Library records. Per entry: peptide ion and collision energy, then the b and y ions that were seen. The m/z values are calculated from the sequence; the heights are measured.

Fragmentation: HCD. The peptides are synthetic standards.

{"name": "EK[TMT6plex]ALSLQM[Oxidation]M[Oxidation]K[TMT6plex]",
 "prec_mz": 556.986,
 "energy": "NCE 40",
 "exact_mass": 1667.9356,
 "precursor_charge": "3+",
 "mz": [244.158, 262.159, 335.677, 376.276, 379.734, 487.308, 523.311, 556.306, 558.345, 671.429, 758.461, 798.405, 871.545, 999.604],
 "intensity": [2, 6, 8, 93, 3, 71, 41, 100, 97, 42, 56, 6, 16, 5],
 "assignment": ["b2++", "y2++", "y3++", "y1+", "b5++", "b2+", "y2+", "y7++", "b3+", "b4+", "b5+", "y4+", "b6+", "b7+"]}

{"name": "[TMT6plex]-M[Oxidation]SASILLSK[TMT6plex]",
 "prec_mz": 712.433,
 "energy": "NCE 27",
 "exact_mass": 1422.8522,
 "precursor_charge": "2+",
 "mz": [376.276, 377.206, 463.308, 464.238, 535.275, 576.392, 622.307, 689.476, 735.391, 802.560, 848.475, 889.592, 960.629, 1047.661],
 "intensity": [47, 63, 93, 28, 37, 70, 23, 100, 52, 29, 41, 57, 31, 63],
 "assignment": ["y1+", "b1+", "y2+", "b2+", "b3+", "y3+", "b4+", "y4+", "b5+", "y5+", "b6+", "y6+", "y7+", "y8+"]}

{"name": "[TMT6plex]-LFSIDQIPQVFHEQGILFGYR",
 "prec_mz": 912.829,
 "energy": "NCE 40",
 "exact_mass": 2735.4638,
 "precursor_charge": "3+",
 "mz": [175.119, 338.182, 343.254, 490.323, 542.272, 577.355, 610.315, 655.356, 690.439, 768.440, 805.466, 825.462, 933.524, 953.520, 1046.608, 1082.563, 1219.622, 1271.720, 1366.690, 1465.759, 1690.870],
 "intensity": [35, 6, 68, 33, 14, 63, 6, 8, 27, 4, 100, 24, 82, 29, 28, 28, 21, 6, 14, 6, 12],
 "assignment": ["y1+", "y2+", "b1+", "b2+", "y4+", "b3+", "y10++", "y5+", "b4+", "y6+", "b5+", "y7+", "b6+", "y8+", "b7+", "y9+", "y10+", "b9+", "y11+", "y12+", "y14+"]}

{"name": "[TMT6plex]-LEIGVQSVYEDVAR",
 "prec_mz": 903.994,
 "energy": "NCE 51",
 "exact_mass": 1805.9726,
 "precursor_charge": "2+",
 "mz": [175.119, 246.156, 343.254, 345.224, 460.251, 472.297, 585.381, 589.294, 642.402, 741.471, 752.357, 869.529, 956.561],
 "intensity": [93, 15, 68, 47, 8, 100, 22, 2, 69, 19, 2, 7, 3],
 "assignment": ["y1+", "y2+", "b1+", "y3+", "y4+", "b2+", "b3+", "y5+", "b4+", "b5+", "y6+", "b6+", "b7+"]}

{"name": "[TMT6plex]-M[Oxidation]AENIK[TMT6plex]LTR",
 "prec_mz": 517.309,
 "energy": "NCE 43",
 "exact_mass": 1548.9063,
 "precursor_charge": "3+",
 "mz": [175.119, 276.167, 373.758, 377.206, 389.251, 430.300, 448.243, 487.321, 551.843, 577.285, 581.339, 587.361, 691.328, 746.509, 973.636],
 "intensity": [100, 11, 5, 5, 13, 6, 4, 32, 18, 4, 7, 89, 6, 6, 2],
 "assignment": ["y1+", "y2+", "y4++", "b1+", "y3+", "y5++", "b2+", "y6++", "y7++", "b3+", "b6++", "y8++", "b4+", "y4+", "y6+"]}

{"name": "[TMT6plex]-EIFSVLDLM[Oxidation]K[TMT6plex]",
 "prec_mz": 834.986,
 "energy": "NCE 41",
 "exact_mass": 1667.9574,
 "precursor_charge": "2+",
 "mz": [359.213, 376.276, 472.297, 523.311, 619.365, 636.395, 706.397, 751.422, 805.466, 918.550, 1033.577, 1146.661],
 "intensity": [100, 30, 47, 3, 38, 5, 49, 2, 23, 13, 44, 6],
 "assignment": ["b1+", "y1+", "b2+", "y2+", "b3+", "y3+", "b4+", "y4+", "b5+", "b6+", "b7+", "b8+"]}

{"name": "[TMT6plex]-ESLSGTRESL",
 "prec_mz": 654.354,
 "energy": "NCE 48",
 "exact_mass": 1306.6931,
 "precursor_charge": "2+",
 "mz": [132.102, 219.134, 359.213, 446.245, 480.769, 504.278, 559.329, 646.361, 662.347, 703.382, 749.379, 804.430, 949.495],
 "intensity": [33, 24, 78, 100, 8, 6, 59, 52, 12, 51, 16, 16, 20],
 "assignment": ["y1+", "y2+", "b1+", "b2+", "b7++", "y4+", "b3+", "b4+", "y6+", "b5+", "y7+", "b6+", "y9+"]}

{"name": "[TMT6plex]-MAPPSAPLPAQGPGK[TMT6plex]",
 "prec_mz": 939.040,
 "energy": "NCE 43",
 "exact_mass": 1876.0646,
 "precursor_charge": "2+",
 "mz": [361.211, 376.276, 432.248, 433.297, 442.264, 529.301, 530.350, 587.371, 713.385, 715.430, 723.419, 784.422, 786.467, 881.475, 883.520, 994.559, 996.604, 1093.657, 1164.694, 1251.726, 1348.779, 1445.831],
 "intensity": [100, 14, 70, 2, 3, 8, 34, 49, 8, 10, 3, 10, 6, 1, 44, 3, 3, 8, 1, 1, 2, 1],
 "assignment": ["b1+", "y1+", "b2+", "y2+", "y7++", "b3+", "y3+", "y4+", "b5+", "y5+", "y13++", "b6+", "y6+", "b7+", "y7+", "b8+", "y8+", "y9+", "y10+", "y11+", "y12+", "y13+"]}

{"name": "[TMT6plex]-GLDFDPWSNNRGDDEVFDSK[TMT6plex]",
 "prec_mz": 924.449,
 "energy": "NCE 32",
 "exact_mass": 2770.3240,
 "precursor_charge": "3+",
 "mz": [287.192, 376.276, 400.276, 463.308, 515.303, 578.335, 662.371, 698.849, 725.403, 755.870, 766.378, 777.398, 824.472, 852.402, 856.408, 874.451, 909.916, 953.514, 974.437, 997.974, 1023.971, 1060.530, 1068.541, 1129.022, 1155.019, 1240.589],
 "intensity": [4, 6, 5, 47, 29, 5, 3, 1, 8, 1, 3, 100, 4, 9, 2, 2, 19, 13, 3, 79, 1, 2, 5, 5, 8, 2],
 "assignment": ["b1+", "y1+", "b2+", "y2+", "b3+", "y3+", "b4+", "y10++", "y4+", "y11++", "b11++", "b5+", "y5+", "b13++", "y13++", "b6+", "b14++", "y6+", "b15++", "y15++", "b16++", "b7+", "y7+", "y17++", "b18++", "y9+"]}

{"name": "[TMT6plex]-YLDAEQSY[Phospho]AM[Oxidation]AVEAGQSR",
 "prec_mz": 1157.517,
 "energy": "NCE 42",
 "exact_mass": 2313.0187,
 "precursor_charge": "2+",
 "mz": [175.119, 262.151, 390.210, 393.234, 447.231, 506.318, 518.268, 621.345, 647.311, 692.382, 746.379, 817.416, 821.424, 949.483, 1036.515, 1279.545],
 "intensity": [26, 9, 5, 67, 17, 22, 43, 100, 15, 22, 10, 20, 31, 20, 11, 3],
 "assignment": ["y1+", "y2+", "y3+", "b1+", "y4+", "b2+", "y5+", "b3+", "y6+", "b4+", "y7+", "y8+", "b5+", "b6+", "b7+", "b8+"]}